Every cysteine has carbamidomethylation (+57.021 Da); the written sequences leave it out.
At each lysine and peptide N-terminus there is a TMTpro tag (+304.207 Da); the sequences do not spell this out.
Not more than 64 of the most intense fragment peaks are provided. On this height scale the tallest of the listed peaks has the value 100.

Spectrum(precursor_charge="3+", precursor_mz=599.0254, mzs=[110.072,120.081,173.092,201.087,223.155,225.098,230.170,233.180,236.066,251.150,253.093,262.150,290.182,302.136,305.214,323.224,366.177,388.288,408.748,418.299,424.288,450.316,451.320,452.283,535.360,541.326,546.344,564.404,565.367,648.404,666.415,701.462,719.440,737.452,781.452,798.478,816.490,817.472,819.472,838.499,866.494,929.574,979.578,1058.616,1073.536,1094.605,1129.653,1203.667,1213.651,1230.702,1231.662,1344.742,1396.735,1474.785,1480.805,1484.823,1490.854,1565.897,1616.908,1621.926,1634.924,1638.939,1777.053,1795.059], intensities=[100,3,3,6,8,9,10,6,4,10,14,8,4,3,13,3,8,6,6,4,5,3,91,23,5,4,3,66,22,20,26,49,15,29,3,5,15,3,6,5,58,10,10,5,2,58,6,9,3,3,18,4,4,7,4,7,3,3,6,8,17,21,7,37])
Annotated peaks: 110.072 Imm-H, 120.081 Imm-F, 173.092 int(TA), 201.087 int(AE), 223.155 int(HL-CO), 225.098 int(DH-CO), 251.150 int(HL), 253.093 int(DH), 302.136 int(TAE), 305.214 tag ion, 366.177 int(IDH), 408.748 y4++, 424.288 a1+, 451.320 y1+, 452.283 b1+, 564.404 y2+, 565.367 b2+, 648.404 b3-H2O+, 666.415 b3+, 701.462 y3+, 719.440 b4-H2O+, 737.452 b4+, 798.478 y4-H2O+, 816.490 y4+, 838.499 a5+, 866.494 b5+, 929.574 y5+, 979.578 b6+, 1058.616 y6+, 1094.605 b7+, 1129.653 y7+, 1203.667 a8+, 1213.651 b8-H2O+, 1230.702 y8+, 1231.662 b8+, 1344.742 b9+, 1795.059 parent+
Candidate sequences:
1. FLTAEIDHLK, 99%
PTMs: only the fixed ones | Chemical formula: C71[13C]14H137N15[15N]4O22 | Monoisotopic mass: 1794.0537 Da | Bond coverage: 9 of 9 | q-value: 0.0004 | Organism: Python bivittatus | Order not fixed by the main ion series: none

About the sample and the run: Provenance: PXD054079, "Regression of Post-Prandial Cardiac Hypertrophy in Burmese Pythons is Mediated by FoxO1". The sample comes from Python bivittatus. Conditions of this sample: material: heart ventricle tissue; mixed: pooled feeding timepoints (TMT multiplex). For digestion, trypsin was used. Instrument for these spectra: Q Exactive HF-X. The peak lists were processed by MaxQuant, which moves fragments of known charge to their 1+ m/z.